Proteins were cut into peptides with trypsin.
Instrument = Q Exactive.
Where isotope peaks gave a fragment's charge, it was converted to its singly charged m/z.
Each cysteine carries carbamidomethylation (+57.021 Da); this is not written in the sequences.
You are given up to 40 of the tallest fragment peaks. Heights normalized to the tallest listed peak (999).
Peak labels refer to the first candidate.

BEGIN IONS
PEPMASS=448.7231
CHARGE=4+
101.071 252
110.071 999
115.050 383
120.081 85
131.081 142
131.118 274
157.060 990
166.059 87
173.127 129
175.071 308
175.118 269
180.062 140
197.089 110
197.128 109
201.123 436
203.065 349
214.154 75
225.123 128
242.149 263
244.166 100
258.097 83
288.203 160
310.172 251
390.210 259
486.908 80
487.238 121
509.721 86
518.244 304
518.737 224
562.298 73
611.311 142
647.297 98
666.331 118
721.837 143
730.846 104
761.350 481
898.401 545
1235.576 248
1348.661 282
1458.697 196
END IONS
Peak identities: 101.071 is imm(Q) | 110.071 is imm(H) | 173.127 is internal-LS-CO | 175.071 is a2+ | 175.118 is y1+ | 201.123 is internal-LS | 203.065 is b2+ | 214.154 is internal-LQ-CO | 242.149 is internal-LQ | 390.210 is y3+ | 509.721 is y8-NH3++ | 518.244 is y8++ | 647.297 is y5+ | 666.331 is y11-NH3++ | 761.350 is y6+ | 898.401 is y7+ | 1235.576 is y10+ | 1348.661 is y11+ | 1458.697 is y12-H2O+
Putative peptide: SDLQLSIHHNEQSQR
Certainty: 99%
Next best: none
Modifications: none | Error: -1.5 ppm | Intensity explained: 59% | Bond coverage: 9 of 14 | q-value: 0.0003 | Measured neutral mass: 1790.863 Da | Order not shown by the fragments: S1-D2, L3-Q4, S6-I7, E11-Q12, S13-Q14